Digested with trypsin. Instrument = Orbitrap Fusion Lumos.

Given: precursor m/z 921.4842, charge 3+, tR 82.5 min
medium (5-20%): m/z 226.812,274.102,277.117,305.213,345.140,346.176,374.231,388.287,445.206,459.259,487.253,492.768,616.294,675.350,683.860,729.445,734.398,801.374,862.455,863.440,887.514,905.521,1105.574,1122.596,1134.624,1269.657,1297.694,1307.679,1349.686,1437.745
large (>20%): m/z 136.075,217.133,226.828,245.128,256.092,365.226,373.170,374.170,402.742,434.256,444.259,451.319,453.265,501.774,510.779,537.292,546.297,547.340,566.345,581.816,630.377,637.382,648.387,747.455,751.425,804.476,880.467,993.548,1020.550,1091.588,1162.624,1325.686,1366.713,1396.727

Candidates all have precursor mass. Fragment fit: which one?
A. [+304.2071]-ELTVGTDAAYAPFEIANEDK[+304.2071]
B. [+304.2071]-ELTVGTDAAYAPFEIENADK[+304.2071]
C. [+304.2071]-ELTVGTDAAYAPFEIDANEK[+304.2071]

Candidate B. How many b and y ions match? 20 for A, 22 for B and 19 for C.

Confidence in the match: almost certain
Peak annotations: 747.455 [b4+], 374.170 [internal PFE], 1162.624 [b9+], 648.387 [b3+], 566.345 [y2+], 451.319 [y1+], 880.467 [y5+], 751.425 [y4+], 1366.713 [y9+], 1396.727 [b11+], 1020.550 [b7+], 1325.686 [b10+], 637.382 [y3+], 1091.588 [b8+], 245.128 [internal PF], 136.075 [Imm-Y], 993.548 [y6+], 804.476 [b5+], 547.340 [b2+], 217.133 [internal PF-CO], 630.377 [b3-H2O+], 434.256 [b1+], 373.170 [internal VGTD], 256.092 [internal GTD-H2O], 729.445 [b4-H2O+], 487.253 [internal PFEI], 683.860 [y9++], 905.521 [b6+], 445.206 [internal APFE], 274.102 [internal GTD], 1122.596 [y7+], 305.213 [tag ion], 616.294 [internal PFEIE], 1349.686 [y9-NH3+], 862.455 [y5-H2O+], 345.140 [internal GTDA], 863.440 [y5-NH3+], 1437.745 [y10+], 277.117 [internal FE], 1297.694 [a10+], 734.398 [y4-NH3+], 1134.624 [a9+], 1105.574 [y7-NH3+], 887.514 [b6-H2O+], 675.350 [y9-NH3++], 1269.657 [y8+], 1307.679 [b10-H2O+]